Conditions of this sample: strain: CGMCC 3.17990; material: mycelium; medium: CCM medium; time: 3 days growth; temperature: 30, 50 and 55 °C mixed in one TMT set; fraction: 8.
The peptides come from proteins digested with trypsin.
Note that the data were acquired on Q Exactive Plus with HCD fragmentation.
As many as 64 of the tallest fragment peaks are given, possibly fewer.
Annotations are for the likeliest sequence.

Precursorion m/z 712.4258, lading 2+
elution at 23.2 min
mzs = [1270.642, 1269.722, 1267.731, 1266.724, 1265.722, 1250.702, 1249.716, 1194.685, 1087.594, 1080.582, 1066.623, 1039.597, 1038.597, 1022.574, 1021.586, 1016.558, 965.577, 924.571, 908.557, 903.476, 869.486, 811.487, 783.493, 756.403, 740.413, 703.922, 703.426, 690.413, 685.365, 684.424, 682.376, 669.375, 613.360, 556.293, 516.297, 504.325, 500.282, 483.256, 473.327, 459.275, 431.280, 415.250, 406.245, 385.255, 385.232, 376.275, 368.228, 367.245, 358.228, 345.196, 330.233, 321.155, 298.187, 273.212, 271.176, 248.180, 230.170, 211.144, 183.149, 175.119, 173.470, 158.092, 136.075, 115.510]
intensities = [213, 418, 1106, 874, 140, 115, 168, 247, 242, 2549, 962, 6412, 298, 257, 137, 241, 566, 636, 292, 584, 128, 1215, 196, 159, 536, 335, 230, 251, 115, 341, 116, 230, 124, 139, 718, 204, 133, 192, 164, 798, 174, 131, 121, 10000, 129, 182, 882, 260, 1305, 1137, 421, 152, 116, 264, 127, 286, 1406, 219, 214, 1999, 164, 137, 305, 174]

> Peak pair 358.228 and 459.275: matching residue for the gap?
With a residue mass of 101.048, threonine (T) matches the gap of 101.047.

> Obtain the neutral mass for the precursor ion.
Result 1422.837 Da; calc: (m/z − 1.00728) × 2.

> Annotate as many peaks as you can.
175.119: y1; 385.255: y3; 500.282: y4; 908.557: y8; 965.577: y9; 1066.623: y10; 358.228: b1; 459.275: b2; 516.297: b3; 811.487: b6; 924.571: b7; 1039.597: b8; 158.092: y1-NH3; 271.176: y2-NH3; 367.245: y3-H2O; 368.228: y3-NH3; 483.256: y4-NH3; 1021.586: b8-H2O; 1022.574: b8-NH3; 330.233: a1; 431.280: a2; 783.493: a6; 703.426: parent-H2O++; 183.149: PL-CO internal; 211.144: PL internal; 230.170: whole tag; 703.922: parent-H2O++ iso1

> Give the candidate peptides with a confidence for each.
{"[+229.1629]-QTGPVVLDPLR": "very high, 99%"}
Another precursor seems to contribute: [+229.1629]-DPNLAYIAYR/2 at m/z 712.89, with 556.293: b3; 669.375: b4; 685.365: y5; 740.413: b5; 756.403: y6; 869.486: y7; 903.476: b6; 1016.558: b7; 1080.582: y9; 1087.594: b8